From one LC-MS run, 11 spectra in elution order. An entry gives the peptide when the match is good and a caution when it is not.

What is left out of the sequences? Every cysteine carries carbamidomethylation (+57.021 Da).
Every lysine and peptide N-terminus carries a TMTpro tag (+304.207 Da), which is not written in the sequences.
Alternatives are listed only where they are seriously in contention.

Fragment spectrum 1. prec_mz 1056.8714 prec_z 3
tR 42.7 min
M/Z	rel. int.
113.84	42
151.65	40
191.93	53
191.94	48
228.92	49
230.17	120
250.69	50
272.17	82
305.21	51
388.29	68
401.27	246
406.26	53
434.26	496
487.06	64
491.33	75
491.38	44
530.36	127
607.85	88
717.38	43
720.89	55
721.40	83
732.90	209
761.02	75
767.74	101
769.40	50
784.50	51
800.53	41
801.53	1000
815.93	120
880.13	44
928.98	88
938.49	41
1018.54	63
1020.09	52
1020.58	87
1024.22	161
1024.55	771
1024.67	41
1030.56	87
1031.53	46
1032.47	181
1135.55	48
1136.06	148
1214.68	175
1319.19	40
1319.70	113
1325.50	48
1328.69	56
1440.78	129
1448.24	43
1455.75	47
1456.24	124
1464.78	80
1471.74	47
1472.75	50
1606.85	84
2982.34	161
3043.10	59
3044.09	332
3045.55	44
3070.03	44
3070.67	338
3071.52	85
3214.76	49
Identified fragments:
- y2, 272.17
- cleaved tag, 305.21
- y4^2, 401.27
- a1, 406.26
- b1, 434.26
- internal KP, 530.36
- y9^2, 607.85
- b4, 717.38
- y11^2, 720.89
- y11^2 13C, 721.40
- b8^2, 732.90
- y4-NH3, 784.50
- y4, 801.53
- b10-H3PO4^2, 815.93
- b12-H3PO4^2, 928.98
- y14-H3PO4^2, 1020.09
- y14-H3PO4^2 13C, 1020.58
- precursor-H3PO4^3, 1024.22
- b7, 1032.47
- b17-H3PO4^2, 1135.55
- y9, 1214.68
- y20-H3PO4^2, 1319.19
- y20-H3PO4^2 13C, 1319.70
- y11, 1440.78
- b8, 1464.78
- y13-H3PO4, 1606.85
Top hit: EPGEEADKPS[+79.9663]PEPGSGDPKPR
Est. probability: 90%
Mods: phosphorylation on S10
Bond coverage: 8 of 20
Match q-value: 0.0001
Order not shown by the fragments: P2-E4, E5-D7, P9-S10, P11-E12, P13-D17, P18-K19, P20-R21

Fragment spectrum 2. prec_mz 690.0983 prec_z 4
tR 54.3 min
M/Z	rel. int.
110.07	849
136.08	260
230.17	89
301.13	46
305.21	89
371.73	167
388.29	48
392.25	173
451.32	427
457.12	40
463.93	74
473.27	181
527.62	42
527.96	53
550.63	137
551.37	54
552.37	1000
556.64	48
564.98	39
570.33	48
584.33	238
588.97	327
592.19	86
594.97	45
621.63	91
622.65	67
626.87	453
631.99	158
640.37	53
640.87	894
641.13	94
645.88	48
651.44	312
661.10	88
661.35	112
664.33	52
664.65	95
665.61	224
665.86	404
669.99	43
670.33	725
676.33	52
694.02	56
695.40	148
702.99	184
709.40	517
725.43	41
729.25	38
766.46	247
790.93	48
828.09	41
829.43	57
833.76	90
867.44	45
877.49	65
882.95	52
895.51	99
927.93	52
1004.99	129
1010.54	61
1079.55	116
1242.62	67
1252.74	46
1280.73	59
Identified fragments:
- Imm-H, 110.07
- Imm-Y, 136.08
- internal HY, 301.13
- cleaved tag, 305.21
- b4^2, 371.73
- b1, 392.25
- y1, 451.32
- b11^3, 473.27
- b12^3, 527.62
- b12^3 13C, 527.96
- y2, 552.37
- b9^2, 584.33
- b14^3, 621.63
- b10^2, 640.87
- y3, 651.44
- precursor-H3PO4^4, 665.61
- precursor-H3PO4^4 13C, 665.86
- b16^3, 702.99
- b11^2, 709.40
- b4-NH3, 725.43
- y4, 766.46
- b12^2, 790.93
- y13-H3PO4^2, 867.44
- y5-H2O, 877.49
- b14-H3PO4^2, 882.95
- y5, 895.51
- b16-H3PO4^2, 1004.99
- y6, 1010.54
- y7-H3PO4, 1079.55
- y8-H3PO4, 1242.62
- a10, 1252.74
- b10, 1280.73
Top hit: SPPRPSPGSLHYS[+79.9663]DEDVTK
Est. probability: 99%
Mods: phosphorylation on S13
Bond coverage: 12 of 18
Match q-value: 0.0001
Order not shown by the fragments: P2-R4, P5-S9

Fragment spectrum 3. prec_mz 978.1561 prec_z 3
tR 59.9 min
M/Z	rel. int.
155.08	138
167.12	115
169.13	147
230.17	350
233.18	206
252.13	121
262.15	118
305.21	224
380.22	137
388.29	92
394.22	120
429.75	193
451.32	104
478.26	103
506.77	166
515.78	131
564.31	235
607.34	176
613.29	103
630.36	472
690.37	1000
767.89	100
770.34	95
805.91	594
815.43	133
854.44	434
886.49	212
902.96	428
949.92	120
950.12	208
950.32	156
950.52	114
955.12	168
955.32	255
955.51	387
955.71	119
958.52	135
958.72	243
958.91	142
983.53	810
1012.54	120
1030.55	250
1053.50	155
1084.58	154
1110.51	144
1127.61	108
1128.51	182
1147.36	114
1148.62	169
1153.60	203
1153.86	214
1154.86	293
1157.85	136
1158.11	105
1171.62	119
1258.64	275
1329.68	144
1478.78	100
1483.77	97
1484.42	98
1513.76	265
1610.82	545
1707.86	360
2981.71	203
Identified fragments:
- internal GP, 155.08
- internal GPP, 252.13
- y2, 262.15
- cleaved tag, 305.21
- b4, 607.34
- y6, 630.36
- b5-H3PO4, 690.37
- b5-H2O, 770.34
- y17^2, 805.91
- y8, 815.43
- y18^2, 854.44
- b7-H3PO4, 886.49
- y19^2, 902.96
- y10, 983.53
- b9-H3PO4, 1030.55
- b8-H2O, 1053.50
- y11, 1084.58
- b9-H2O, 1110.51
- b10-H3PO4, 1127.61
- y12-H2O, 1153.60
- y13, 1258.64
- y14, 1329.68
- y16, 1513.76
- y17, 1610.82
- y18, 1707.86
Top hit: SSGAT[+79.9663]PVSGPPPPSASSTPAGQPTAVSR
Est. probability: 95%
Mods: phosphorylation on T5
Bond coverage: 12 of 27
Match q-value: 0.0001
Order not shown by the fragments: S1-A4, T5-G9, P13-S14, P19-A20, G21-Q22, P23-V26, S27-R28

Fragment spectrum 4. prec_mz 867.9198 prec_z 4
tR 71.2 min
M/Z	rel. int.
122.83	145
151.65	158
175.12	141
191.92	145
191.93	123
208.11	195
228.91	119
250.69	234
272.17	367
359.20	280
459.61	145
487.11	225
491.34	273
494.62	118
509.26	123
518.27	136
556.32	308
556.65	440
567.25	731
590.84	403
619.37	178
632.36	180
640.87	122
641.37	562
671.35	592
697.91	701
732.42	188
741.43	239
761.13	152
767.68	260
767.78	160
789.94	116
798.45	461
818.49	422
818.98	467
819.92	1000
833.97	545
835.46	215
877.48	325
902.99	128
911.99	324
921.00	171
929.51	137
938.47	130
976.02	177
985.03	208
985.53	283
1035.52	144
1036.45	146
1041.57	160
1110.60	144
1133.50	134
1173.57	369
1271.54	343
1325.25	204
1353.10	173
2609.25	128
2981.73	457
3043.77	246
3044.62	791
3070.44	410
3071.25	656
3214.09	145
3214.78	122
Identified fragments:
- y1, 175.12
- y2, 272.17
- y3, 359.20
- y10-H3PO4^2, 518.27
- y10^2, 567.25
- b5^2, 590.84
- b6-H2O^2, 632.36
- b6^2, 641.37
- y6, 671.35
- b7^2, 697.91
- b8-H2O^2, 732.42
- b8^2, 741.43
- b9-NH3^2, 789.94
- b9^2, 798.45
- b10^2, 833.97
- b11^2, 877.48
- b12-H2O^2, 911.99
- b12^2, 921.00
- y9-H3PO4, 938.47
- b13-H2O^2, 976.02
- b13^2, 985.03
- b13^2 13C, 985.53
- y10-H3PO4, 1035.52
- y9, 1036.45
- b14^2, 1041.57
- y10, 1133.50
Top hit: KQAEDTISNASSQLSS[+79.9663]PPTS[+79.9663]PQSSPR
Est. probability: 85%
Next best: KQAEDTISNASSQLS[+79.9663]SPPTS[+79.9663]PQSSPR (10%); KQAEDTISNASSQLSS[+79.9663]PPT[+79.9663]SPQSSPR (5%)
Mods: phosphorylation on S16 and phosphorylation on S20
Bond coverage: 16 of 25
Order not shown by the fragments: K1-D5, S15-S16, P18-S20, P21-S23

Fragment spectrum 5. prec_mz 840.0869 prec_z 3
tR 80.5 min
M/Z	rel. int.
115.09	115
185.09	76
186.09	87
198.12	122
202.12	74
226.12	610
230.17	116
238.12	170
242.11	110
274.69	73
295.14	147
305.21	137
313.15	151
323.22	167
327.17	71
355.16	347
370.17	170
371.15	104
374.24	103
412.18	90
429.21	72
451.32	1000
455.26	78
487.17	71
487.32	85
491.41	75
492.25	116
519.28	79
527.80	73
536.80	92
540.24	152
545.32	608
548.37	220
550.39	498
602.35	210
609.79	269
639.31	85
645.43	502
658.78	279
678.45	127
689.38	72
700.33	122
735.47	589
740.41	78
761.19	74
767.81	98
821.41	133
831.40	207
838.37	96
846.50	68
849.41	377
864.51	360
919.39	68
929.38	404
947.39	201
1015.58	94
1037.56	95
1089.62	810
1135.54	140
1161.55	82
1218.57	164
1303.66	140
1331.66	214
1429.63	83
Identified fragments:
- internal PS, 185.09
- internal QG, 186.09
- internal PQ-CO, 198.12
- internal PQ, 226.12
- internal PSQ-H2O, 295.14
- cleaved tag, 305.21
- internal PSQ, 313.15
- internal PQE, 355.16
- internal PSQG, 370.17
- internal PQEG, 412.18
- y1, 451.32
- b2-H3PO4, 487.32
- y7-NH3^2, 536.80
- internal PQEGQ, 540.24
- y7^2, 545.32
- y2, 550.39
- b3-H3PO4, 602.35
- internal PQEGQV, 639.31
- y3, 678.45
- b4-H3PO4, 689.38
- b3, 700.33
- y4, 735.47
- y5-H2O, 846.50
- b5-H3PO4, 849.41
- y5, 864.51
- a5, 919.39
- b5-H2O, 929.38
- b5, 947.39
- y7, 1089.62
- b8-H3PO4, 1161.55
- b9-H3PO4, 1218.57
- b10-H3PO4, 1331.66
- b10, 1429.63
Top hit: S[+79.9663]LDSCPSQGLPQEGQVK
Est. probability: 99%
Mods: phosphorylation on S1
Bond coverage: 8 of 16
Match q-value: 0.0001
Order not shown by the fragments: S1-D3, S4-C5, P6-L10, P11-Q12

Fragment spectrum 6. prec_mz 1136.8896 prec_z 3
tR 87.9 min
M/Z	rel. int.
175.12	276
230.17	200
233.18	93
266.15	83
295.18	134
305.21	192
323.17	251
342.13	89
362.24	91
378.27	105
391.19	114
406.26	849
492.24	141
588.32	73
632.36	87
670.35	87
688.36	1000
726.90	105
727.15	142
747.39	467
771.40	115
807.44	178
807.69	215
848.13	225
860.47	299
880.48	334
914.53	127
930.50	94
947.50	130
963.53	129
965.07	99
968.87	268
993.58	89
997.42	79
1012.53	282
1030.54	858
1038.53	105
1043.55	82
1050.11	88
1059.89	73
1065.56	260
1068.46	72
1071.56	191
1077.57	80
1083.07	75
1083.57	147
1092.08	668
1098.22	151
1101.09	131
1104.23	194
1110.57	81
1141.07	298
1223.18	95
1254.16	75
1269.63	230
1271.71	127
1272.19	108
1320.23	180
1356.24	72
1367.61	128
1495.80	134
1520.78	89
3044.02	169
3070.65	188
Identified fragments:
- y1, 175.12
- cleaved tag, 305.21
- internal PED, 342.13
- a1, 378.27
- y3, 391.19
- b1, 406.26
- y4, 492.24
- b3, 632.36
- y6-H2O, 670.35
- y6, 688.36
- b4, 747.39
- y7-H3PO4, 771.40
- b5, 860.47
- internal PPEGTK, 914.53
- y14-H3PO4^2, 930.50
- b6, 947.50
- b7-H3PO4, 1030.54
- y16-H3PO4^2, 1043.55
- y17-H3PO4^2, 1092.08
- b15-H3PO4^2, 1101.09
- precursor-H3PO4^3, 1104.23
- y17^2, 1141.07
- y11-H3PO4, 1269.63
- y11, 1367.61
Top hit: TPEDIST[+79.9663]PPEGTKPCLQT[+79.9663]PVTSER
Est. probability: 98%
Mods: phosphorylation on T7 and phosphorylation on T18
Bond coverage: 11 of 23
Order not shown by the fragments: P2-E3, P8-K13, P14-T18, P19-V20, S22-E23

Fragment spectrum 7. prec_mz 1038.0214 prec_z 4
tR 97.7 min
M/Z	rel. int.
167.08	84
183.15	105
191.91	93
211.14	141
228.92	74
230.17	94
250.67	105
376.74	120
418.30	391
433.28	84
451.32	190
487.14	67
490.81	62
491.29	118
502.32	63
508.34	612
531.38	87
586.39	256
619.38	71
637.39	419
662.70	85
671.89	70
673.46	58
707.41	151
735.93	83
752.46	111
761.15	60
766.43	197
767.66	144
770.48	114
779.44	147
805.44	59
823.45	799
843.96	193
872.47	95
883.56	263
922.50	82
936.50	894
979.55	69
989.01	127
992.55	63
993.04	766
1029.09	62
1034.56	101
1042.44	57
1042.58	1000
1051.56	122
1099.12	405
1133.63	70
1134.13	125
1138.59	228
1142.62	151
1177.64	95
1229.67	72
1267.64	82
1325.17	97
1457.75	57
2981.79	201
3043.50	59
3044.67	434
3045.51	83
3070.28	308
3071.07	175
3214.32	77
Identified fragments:
- b1, 418.30
- y1, 451.32
- b7^2, 502.32
- y2, 508.34
- b2, 531.38
- y3-H2O, 619.38
- y3, 637.39
- b10^2, 671.89
- b4, 673.46
- b11^2, 707.41
- b12^2, 735.93
- y4, 766.43
- b13^2, 779.44
- y5-H2O, 805.44
- y5, 823.45
- b14^2, 843.96
- b15^2, 872.47
- b16^2, 936.50
- b17^2, 993.04
- b18^2, 1042.58
- y7, 1051.56
- b19^2, 1099.12
- b20-H2O^2, 1133.63
- b20-NH3^2, 1134.13
- y8, 1138.59
- b21-NH3^2, 1177.64
- b22^2, 1229.67
- y9, 1267.64
Top hit: LIAASSRPNQAGSEGQLVLSSSQS[+79.9663]EESDLGEEGK
Est. probability: 80%
Next best: LIAASSRPNQAGSEGQLVLSSS[+79.9663]QSEESDLGEEGK (5%); LIAASSRPNQAGSEGQLVLS[+79.9663]SSQSEESDLGEEGK (5%); LIAASSRPNQAGSEGQLVLSS[+79.9663]SQSEESDLGEEGK (5%)

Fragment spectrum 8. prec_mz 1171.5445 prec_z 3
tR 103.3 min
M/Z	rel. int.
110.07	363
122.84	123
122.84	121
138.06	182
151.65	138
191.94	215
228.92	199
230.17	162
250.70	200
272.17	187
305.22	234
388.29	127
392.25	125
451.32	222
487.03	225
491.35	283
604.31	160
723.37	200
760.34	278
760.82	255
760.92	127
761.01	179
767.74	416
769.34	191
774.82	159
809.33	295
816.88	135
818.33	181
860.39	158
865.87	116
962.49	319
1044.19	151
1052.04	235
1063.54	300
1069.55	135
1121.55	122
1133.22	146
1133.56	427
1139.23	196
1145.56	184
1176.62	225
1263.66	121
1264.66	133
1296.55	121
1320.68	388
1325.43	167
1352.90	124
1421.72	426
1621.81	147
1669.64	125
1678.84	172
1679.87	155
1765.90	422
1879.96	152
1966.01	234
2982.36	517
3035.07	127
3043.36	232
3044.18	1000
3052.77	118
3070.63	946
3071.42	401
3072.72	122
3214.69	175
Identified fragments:
- Imm-H, 110.07
- y2, 272.17
- cleaved tag, 305.22
- b1, 392.25
- y6, 604.31
- b4-H3PO4, 723.37
- b12-NH3^2, 809.33
- b13-NH3^2, 865.87
- y10, 962.49
- y22^2, 1052.04
- y11, 1063.54
- y12, 1176.62
- y13, 1263.66
- y13 13C, 1264.66
- b9, 1296.55
- y14, 1320.68
- y15, 1421.72
- y18, 1678.84
- y19, 1765.90
- y21, 1966.01
Top hit: SS[+79.9663]FDSSTAENHSLSGSLTGSLTGSTLSSASPR
Est. probability: 75%
Next best: S[+79.9663]SFDSSTAENHSLSGSLTGSLTGSTLSSASPR (10%); SSFDS[+79.9663]STAENHSLSGSLTGSLTGSTLSSASPR (10%)

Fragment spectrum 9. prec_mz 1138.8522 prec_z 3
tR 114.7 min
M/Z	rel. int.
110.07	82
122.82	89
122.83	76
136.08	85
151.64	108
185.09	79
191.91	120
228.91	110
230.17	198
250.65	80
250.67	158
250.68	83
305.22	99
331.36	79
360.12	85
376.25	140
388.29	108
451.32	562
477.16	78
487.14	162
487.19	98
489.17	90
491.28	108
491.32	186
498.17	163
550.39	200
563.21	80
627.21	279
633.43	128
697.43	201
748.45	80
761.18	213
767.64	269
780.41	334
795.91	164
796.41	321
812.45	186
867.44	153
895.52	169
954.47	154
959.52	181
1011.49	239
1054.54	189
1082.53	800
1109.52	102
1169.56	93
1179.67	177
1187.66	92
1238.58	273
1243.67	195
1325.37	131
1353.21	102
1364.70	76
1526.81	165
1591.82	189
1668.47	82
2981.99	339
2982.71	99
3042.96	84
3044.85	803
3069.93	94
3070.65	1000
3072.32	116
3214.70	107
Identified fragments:
- Imm-Y, 136.08
- cleaved tag, 305.22
- internal PDM[+15.9949], 360.12
- b1, 376.25
- y1, 451.32
- internal PDM[+15.9949]E, 489.17
- y2, 550.39
- y3-CH4SO, 633.43
- y3, 697.43
- y4-CH4SO, 748.45
- b5, 780.41
- y12^2, 795.91
- y4, 812.45
- b6, 867.44
- y5-CH4SO, 895.52
- b7, 954.47
- y5, 959.52
- b8, 1011.49
- a9, 1054.54
- b9, 1082.53
- b10, 1169.56
- y9-CH4SO, 1179.67
- b11-H3PO4, 1238.58
- y9, 1243.67
- y12-CH4SO, 1526.81
Top hit: ASTTDSSGASS[+79.9663]PDM[+15.9949]EPSYGGGLFDM[+15.9949]VK
Est. probability: 98%
Mods: phosphorylation on S11, oxidation on M14 and oxidation on M25
Bond coverage: 14 of 26
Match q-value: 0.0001
Order not shown by the fragments: S2-D5, S11-E15, P16-Y18, G19-L22

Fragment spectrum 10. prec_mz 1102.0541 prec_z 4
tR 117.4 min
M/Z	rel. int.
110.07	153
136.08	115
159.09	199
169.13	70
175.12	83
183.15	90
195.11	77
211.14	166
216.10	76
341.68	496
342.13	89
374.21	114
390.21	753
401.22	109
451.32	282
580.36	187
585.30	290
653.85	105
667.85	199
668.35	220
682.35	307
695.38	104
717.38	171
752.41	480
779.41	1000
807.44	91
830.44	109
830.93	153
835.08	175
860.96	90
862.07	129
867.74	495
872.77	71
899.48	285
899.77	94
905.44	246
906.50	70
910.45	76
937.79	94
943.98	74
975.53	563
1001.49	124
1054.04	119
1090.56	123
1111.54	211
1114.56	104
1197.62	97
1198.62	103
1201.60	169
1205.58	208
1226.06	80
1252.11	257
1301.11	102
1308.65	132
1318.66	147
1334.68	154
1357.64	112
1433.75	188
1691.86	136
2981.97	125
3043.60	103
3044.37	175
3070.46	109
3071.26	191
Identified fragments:
- Imm-Y, 136.08
- y1, 175.12
- internal LP-CO, 183.15
- internal PP, 195.11
- internal LP, 211.14
- y6^2, 341.68
- internal PLY, 374.21
- y7^2, 390.21
- y3, 401.22
- y5, 585.30
- y6, 682.35
- y7, 779.41
- b9-H3PO4^2, 860.96
- b17^3, 867.74
- b18^3, 905.44
- b19^3, 937.79
- y9, 975.53
- y10, 1090.56
- y11, 1205.58
- b17-H3PO4^2, 1252.11
- b17^2, 1301.11
- b18-H3PO4^2, 1308.65
- y12, 1318.66
- b18^2, 1357.64
- y15, 1691.86
- b21-NH3, 3070.46
Top hit: RES[+79.9663]KEQQEDSSATSFSDLPLYLDDPVPPPSPER
Est. probability: 65%
Next best: RESKEQQEDS[+79.9663]SATSFSDLPLYLDDPVPPPSPER (5%); RESKEQQEDSS[+79.9663]ATSFSDLPLYLDDPVPPPSPER (5%); RESKEQQEDSSATS[+79.9663]FSDLPLYLDDPVPPPSPER (5%)

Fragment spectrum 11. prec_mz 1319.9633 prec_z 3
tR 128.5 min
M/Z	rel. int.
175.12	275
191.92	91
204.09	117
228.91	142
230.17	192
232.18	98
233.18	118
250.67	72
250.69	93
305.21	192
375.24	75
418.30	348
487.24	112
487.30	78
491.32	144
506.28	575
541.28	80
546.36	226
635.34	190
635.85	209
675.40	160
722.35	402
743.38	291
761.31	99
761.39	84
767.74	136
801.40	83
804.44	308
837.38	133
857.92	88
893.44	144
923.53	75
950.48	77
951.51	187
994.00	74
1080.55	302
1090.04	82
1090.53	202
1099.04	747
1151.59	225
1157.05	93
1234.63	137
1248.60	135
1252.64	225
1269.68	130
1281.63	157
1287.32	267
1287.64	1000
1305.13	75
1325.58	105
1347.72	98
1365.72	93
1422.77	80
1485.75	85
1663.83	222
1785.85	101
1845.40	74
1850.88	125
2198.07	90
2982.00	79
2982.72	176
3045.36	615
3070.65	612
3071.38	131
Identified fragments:
- y1, 175.12
- cleaved tag, 305.21
- y3, 375.24
- b1, 418.30
- y4, 506.28
- b2, 546.36
- y8^2, 635.34
- y8^2 13C, 635.85
- b3, 675.40
- y6, 722.35
- y10^2, 743.38
- b4, 804.44
- y7, 837.38
- y12^2, 857.92
- y13^2, 893.44
- b5, 951.51
- b6, 1080.55
- y17-H2O^2, 1090.04
- y17-NH3^2, 1090.53
- y17^2, 1099.04
- b7, 1151.59
- b8-H2O, 1234.63
- b8, 1252.64
- y8, 1269.68
- b9-H2O, 1347.72
- b9, 1365.72
- y10, 1485.75
- b13-H3PO4, 1663.83
- y13, 1785.85
Top hit: LQEEFEATLGGS[+79.9663]DPNSIANDTDKDTDMSLR
Est. probability: 90%
Next best: LQEEFEATLGGSDPNS[+79.9663]IANDTDKDTDMSLR (5%)
Mods: phosphorylation on S12
Bond coverage: 19 of 29
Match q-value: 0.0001
Order not shown by the fragments: G10-D13, P14-I17, N19-D20, T21-D22, T25-D26, S28-L29

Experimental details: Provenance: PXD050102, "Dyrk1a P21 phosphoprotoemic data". Organism(s): Mus musculus. The study characterises knock-in mice carrying a human autism-linked Dyrk1a frameshift mutation (I48K) and tests whether early chronic lithium treatment rescues their phenotypes. Whole-brain phospho-proteomes were compared between wild-type and mutant mice, vehicle- or lithium-treated, at postnatal day 21. Only two fraction runs are deposited, so each run likely holds several conditions. Whole brains snap-frozen, trypsin-digested, fractionated by solid-phase extraction; phosphopeptides enriched by site-specific antibody immunoaffinity (protein A beads); LC-MS/MS on Orbitrap Fusion. The protease here was trypsin. Instrument = Orbitrap Fusion; fragmentation = HCD.